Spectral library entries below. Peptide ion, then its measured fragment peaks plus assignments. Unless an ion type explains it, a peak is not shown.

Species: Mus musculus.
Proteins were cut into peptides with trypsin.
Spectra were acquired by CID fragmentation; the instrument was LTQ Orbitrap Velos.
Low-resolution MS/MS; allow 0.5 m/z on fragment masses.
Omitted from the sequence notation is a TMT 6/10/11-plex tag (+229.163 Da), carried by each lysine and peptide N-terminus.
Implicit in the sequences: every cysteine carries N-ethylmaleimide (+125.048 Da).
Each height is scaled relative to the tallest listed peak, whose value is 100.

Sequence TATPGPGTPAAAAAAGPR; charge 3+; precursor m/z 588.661
[329.17,37.9] y3
[400.22,14.7] y4
[426.79,95.7] y10²⁺
[471.36,10.0] y5
[496.38,24.8] b9-H2O²⁺
[503.33,28.6] b3
[531.73,12.6] b10-H2O²⁺
[540.81,12.9] b10²⁺
[542.31,12.4] y6
[545.40,25.6] y13-H2O²⁺
[554.39,14.1] y13²⁺
[574.00,14.5] y14-H2O²⁺
[576.67,100.0] b11²⁺
[602.99,8.4] b12-H2O²⁺
[611.78,14.5] b12²⁺
[613.36,20.6] y7
[631.42,11.3] y15²⁺
[647.48,34.3] b13²⁺
[657.38,24.4] b5
[682.92,60.6] b14²⁺
[684.44,20.2] y8
[718.49,96.1] b15²⁺
[746.94,24.2] b16²⁺
[755.42,17.6] y9
[852.47,72.1] y10
[853.41,11.0] y10+i
[912.43,60.9] b8
Certainty: 0.99